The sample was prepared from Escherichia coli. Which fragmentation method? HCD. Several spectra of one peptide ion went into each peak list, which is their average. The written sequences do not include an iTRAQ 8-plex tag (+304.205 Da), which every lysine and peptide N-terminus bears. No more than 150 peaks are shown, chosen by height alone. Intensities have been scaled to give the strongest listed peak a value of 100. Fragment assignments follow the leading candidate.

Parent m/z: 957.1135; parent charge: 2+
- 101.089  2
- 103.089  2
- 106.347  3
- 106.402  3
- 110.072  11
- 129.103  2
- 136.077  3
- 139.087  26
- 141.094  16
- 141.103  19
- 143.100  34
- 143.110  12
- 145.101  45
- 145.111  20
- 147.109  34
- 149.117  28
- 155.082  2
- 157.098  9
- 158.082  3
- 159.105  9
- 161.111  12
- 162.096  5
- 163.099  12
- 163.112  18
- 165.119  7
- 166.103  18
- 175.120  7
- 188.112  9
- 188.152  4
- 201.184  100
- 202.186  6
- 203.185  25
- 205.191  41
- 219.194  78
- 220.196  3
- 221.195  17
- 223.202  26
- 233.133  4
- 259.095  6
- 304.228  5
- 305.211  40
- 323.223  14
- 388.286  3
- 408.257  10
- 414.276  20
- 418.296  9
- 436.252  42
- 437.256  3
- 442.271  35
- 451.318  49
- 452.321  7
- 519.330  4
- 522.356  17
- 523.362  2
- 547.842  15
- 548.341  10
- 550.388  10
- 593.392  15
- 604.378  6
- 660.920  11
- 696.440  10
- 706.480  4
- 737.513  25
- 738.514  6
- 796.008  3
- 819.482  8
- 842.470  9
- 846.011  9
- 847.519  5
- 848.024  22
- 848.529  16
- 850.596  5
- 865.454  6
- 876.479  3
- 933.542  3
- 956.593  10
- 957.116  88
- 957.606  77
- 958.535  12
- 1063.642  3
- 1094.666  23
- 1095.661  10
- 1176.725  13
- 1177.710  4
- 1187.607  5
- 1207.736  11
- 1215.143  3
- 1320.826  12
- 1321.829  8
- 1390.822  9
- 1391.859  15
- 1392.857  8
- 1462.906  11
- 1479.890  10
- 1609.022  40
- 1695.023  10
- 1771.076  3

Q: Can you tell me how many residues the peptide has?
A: 9 residues.

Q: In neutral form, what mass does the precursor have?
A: Mass (neutral) 1912.212 Da, computed as (m/z − 1.00728) × 2.

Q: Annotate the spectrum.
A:
mz,ion
451.318,y1 +K
522.356,y2 +A
593.392,y3 +A
706.480,y4 +L
737.513,b1 +K
850.596,b2 +L
1094.666,b4 +ED
547.842,b4^2
604.378,b5^2 +L
1320.826,b6 +L
660.920,b6^2
1391.859,b7 +A
696.440,b7^2
1462.906,b8 +A
957.116,parent^2
305.211,tag ion
452.321,y1 iso1
523.362,y2 iso1
548.341,b4^2 iso1
738.514,b1 iso1
957.606,parent^2 iso1
1095.661,b4 iso1
1321.829,b6 iso1
1392.857,b7 iso1

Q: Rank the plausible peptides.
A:
- KLEDLLAAK (99%)

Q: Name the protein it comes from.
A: Transaldolase A (talA, P0A867), residues 307 to 315.

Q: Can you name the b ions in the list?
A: b1, b2, b4, b5, b6, b7 and b8.

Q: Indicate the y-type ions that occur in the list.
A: y1, y2, y3 and y4.

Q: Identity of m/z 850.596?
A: The identity of the m/z 850.596 peak is b2: the first 2 residues (KL), charge 1+.